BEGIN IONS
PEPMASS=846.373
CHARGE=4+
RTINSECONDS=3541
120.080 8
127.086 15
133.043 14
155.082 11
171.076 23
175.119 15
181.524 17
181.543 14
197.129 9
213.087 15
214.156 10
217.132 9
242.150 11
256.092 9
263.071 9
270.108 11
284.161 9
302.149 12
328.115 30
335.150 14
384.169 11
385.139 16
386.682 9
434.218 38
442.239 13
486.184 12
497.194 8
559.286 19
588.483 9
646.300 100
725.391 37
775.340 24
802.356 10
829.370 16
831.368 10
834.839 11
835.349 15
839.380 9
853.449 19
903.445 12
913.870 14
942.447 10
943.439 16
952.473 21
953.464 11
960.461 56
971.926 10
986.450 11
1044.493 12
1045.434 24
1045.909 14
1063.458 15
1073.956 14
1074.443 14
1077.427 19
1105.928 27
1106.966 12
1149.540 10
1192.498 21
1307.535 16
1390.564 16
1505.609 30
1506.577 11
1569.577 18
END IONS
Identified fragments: {"y1 +R": 175.119, "y2 +C(+57.02)": 335.150, "y3 +V": 434.218, "y6 +EPD": 775.340, "y7 +K": 903.445, "y8 +C(+57.02)": 1063.458, "y9 +E": 1192.498, "y10 +D": 1307.535, "y12 +DM(+15.99)": 1569.577, "y13++ +V": 834.839, "y15++ +SA": 913.870, "y18++ +PDD": 1077.427, "y19++ +G": 1105.928, "b2 +QI": 242.150, "b5 +C(+57.02)PF": 646.300, "b9": 960.461, "y11-CH4SO": 1390.564, "b3-H2O": 384.169, "b8-H2O": 829.370, "b9-H2O": 942.447, "b9-NH3": 943.439, "a2": 214.156, "GP-CO internal": 127.086, "GP internal": 155.082, "PD internal": 213.087, "DM(+15.99) internal": 263.071, "GPD internal": 270.108, "PFG internal": 302.149, "PDD internal": 328.115, "PDDSA internal": 486.184, "PFGSGI internal": 559.286, "imm(F)": 120.080, "imm(C(cam))": 133.043}
Matches:
* QIC(+57.02)PFGSGIIVGPDDSAVDM(+15.99)DEC(+57.02)KEPDVC(+57.02)R - 99%
Elemental formula: C139H220N38O52S4
Calculated mass: 3381.4622 Da
Source protein: Fibrillin-1 (Fbn1, Q61554)
Residues: 2111-2140
Residues the ladder does not order: Q1-I2, C3-F5, G6-I9, I10-V11, P13-D15, S16-A17, D19-M20, E25-D27

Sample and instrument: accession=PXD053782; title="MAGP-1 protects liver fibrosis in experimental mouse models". The sample was prepared from Mus musculus. Experimental condition: material: liver extracellular matrix scaffold; genotype: wild type (Mfap2+/+ littermate); treatment: carbon tetrachloride (CCl4) injection; time: 8 weeks of CCl4; extract: decellularized insoluble matrix, in-solution digest. Protein cleavage by trypsin. Peptides were fragmented with HCD and the spectra were recorded on LTQ Orbitrap Elite.